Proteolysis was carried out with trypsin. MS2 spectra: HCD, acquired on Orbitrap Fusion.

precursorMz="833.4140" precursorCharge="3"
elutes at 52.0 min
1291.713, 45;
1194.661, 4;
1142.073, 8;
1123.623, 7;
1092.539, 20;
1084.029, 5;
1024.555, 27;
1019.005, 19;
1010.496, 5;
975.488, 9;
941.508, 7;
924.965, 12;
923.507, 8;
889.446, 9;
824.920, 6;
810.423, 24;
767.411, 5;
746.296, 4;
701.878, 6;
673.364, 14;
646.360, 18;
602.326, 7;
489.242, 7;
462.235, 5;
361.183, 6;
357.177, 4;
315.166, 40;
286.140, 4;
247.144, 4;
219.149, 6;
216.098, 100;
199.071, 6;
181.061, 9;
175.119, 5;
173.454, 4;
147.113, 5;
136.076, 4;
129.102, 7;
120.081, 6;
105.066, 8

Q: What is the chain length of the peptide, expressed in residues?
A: A total of 23 residues.

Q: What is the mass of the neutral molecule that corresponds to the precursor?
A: 2497.220 Da; that is (m/z − 1.00728) times 3.

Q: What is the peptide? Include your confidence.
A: SQVFSTAEDNQPAVTIHALQGER (confidence 99%)

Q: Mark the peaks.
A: 120.081 = immonium F; 175.119 = y(1); 199.071 = b(2)-NH3; 216.098 = b(2); 219.149 = int VF-CO; 247.144 = int VF; 315.166 = b(3); 361.183 = y(3); 462.235 = b(4); 489.242 = y(4); 602.326 = y(5); 646.360 = y(12)^2+; 673.364 = y(6); 701.878 = y(13)-NH3^2+; 767.411 = y(14)^2+; 810.423 = y(7); 824.920 = y(15)^2+; 889.446 = y(16)^2+; 923.507 = y(8); 924.965 = y(17)^2+; 975.488 = y(18)^2+; 1010.496 = y(19)-NH3^2+; 1019.005 = y(19)^2+; 1024.555 = y(9); 1084.029 = y(20)-NH3^2+; 1092.539 = y(20)^2+; 1123.623 = y(10); 1142.073 = y(21)^2+; 1194.661 = y(11); 1291.713 = y(12)

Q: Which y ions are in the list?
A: y1, y3, y4, y5, y6, y7, y8, y9, y10, y11, y12, y14, y15, y16, y17, y18, y19, y20 and y21.

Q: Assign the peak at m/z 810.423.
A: m/z 810.423, ion y(7), the last 7 residues (HALQGER), charge 1+.

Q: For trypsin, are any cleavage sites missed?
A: None were missed.

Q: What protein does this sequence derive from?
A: Chaperone protein DnaK (dnaK, A0AA86AMD5, Sulfurospirillum multivorans), residues 417 to 439.